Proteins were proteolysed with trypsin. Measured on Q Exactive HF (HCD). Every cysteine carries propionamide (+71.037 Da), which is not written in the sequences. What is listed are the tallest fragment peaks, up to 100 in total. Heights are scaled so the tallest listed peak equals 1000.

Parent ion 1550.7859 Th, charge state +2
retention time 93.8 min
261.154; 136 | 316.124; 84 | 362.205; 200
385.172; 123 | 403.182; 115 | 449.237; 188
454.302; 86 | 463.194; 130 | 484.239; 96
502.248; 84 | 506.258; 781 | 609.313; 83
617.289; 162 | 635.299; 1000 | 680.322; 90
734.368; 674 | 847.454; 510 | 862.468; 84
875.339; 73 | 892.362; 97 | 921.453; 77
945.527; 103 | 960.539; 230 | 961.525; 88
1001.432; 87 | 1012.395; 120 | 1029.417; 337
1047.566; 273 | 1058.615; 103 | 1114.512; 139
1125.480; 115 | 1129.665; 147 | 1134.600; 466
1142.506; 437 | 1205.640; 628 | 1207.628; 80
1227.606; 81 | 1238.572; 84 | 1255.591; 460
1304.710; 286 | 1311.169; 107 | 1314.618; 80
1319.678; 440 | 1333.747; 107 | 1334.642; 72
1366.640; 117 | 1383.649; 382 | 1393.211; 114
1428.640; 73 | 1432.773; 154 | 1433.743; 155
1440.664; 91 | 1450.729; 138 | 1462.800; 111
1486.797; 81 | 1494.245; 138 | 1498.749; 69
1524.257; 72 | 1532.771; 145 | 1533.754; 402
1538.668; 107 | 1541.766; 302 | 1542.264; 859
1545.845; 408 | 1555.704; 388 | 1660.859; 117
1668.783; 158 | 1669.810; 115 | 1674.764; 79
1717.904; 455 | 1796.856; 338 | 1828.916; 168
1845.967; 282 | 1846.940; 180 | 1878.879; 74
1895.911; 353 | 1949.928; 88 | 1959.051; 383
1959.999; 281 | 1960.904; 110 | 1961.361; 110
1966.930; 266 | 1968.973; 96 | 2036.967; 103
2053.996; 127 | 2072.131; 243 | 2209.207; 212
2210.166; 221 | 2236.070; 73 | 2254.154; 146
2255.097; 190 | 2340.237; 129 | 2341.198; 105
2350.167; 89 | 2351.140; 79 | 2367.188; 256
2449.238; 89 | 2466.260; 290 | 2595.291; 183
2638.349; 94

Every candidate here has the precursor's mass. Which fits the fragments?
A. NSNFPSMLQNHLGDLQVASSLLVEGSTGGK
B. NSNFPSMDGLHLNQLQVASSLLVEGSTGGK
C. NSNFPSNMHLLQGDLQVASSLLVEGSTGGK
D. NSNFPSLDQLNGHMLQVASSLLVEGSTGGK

NSNFPSNMHLLQGDLQVASSLLVEGSTGGK, labeled C.

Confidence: 0.99
What each peak is:
y3 261.154
b3 316.124
y4 362.205
y5 449.237
b4 463.194
y6 506.258
y7-H2O 617.289
y7 635.299
int PSNMHL 680.322
y8 734.368
y9 847.454
b8-NH3 875.339
b8 892.362
y10 960.539
a9 1001.432
b9-NH3 1012.395
b9 1029.417
y11 1047.566
a10 1114.512
b10-NH3 1125.480
y12 1134.600
b10 1142.506
y13 1205.640
b11-NH3 1238.572
b11 1255.591
y14 1304.710
y26-NH3++ 1311.169
y26++ 1319.678
b12-NH3 1366.640
b12 1383.649
y27++ 1393.211
y15 1432.773
b13 1440.664
b14-NH3 1538.668
p-H2O++ 1541.766
p-NH3++ 1542.264
y16 1545.845
b14 1555.704
y17 1660.859
b15 1668.783
y18 1717.904
b16 1796.856
y19-NH3 1828.916
y19 1845.967
b17-NH3 1878.879
b17 1895.911
b18-NH3 1949.928
y20 1959.051
b18 1966.930
b19-NH3 2036.967
b19 2053.996
y21 2072.131
y22 2209.207
b21-H2O 2236.070
y23 2340.237
b22-NH3 2350.167
b22 2367.188
b23-NH3 2449.238
b23 2466.260
b24 2595.291
y26 2638.349